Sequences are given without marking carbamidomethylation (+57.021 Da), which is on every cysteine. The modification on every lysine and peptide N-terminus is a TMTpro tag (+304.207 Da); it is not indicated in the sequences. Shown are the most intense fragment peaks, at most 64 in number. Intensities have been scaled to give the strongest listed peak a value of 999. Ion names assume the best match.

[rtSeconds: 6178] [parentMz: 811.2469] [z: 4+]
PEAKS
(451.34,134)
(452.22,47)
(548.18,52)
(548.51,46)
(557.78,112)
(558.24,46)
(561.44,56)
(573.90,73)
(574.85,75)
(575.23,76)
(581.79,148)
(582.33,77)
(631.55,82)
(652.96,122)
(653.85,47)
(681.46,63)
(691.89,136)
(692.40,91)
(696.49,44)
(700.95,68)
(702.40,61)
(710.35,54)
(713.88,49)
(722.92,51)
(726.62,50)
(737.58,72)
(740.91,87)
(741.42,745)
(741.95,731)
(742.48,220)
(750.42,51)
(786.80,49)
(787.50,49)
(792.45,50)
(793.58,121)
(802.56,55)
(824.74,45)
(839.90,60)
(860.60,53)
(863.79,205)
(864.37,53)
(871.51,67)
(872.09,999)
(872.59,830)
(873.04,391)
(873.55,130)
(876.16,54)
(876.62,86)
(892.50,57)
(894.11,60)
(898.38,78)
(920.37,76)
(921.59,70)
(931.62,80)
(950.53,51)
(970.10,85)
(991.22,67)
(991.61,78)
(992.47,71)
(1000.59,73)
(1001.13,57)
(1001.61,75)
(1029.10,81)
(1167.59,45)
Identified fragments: 451.34 (y1+ +K) | 548.51 (y2+ +P) | 652.96 (y6++) | 872.09 (y10++) | 1000.59 (y13++ +GTV) | 631.55 (b3+ +LNV) | 702.40 (b4+ +A) | 691.89 (b11-H2O++) | 741.42 (b12-H2O++) | 452.22 (y1+ iso1)
Candidate: LNVAAELVQGTVPLEVPQVKPK
Assignment confidence: good, 90%
Chemical formula: C130[13C]21H256N30[15N]6O40 | Calculated monoisotopic mass: 3240.9631 Da | Bonds covered: 7 of 21 | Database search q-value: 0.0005 | Protein match: Cell death regulator Aven (AVEN, Q9NQS1) | Location: 196-217

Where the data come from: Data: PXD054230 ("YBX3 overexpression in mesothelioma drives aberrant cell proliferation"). Organism(s): Homo sapiens. Conditions of this sample: material: cultured cells; mixed conditions: mesothelioma patient-derived cell lines 7T, 8T, 13T and healthy primary control cells. enzyme=trypsin. MS/MS on Orbitrap Fusion Lumos, fragmentation by CID. Fragment masses are of low resolution, good to about 0.5 m/z.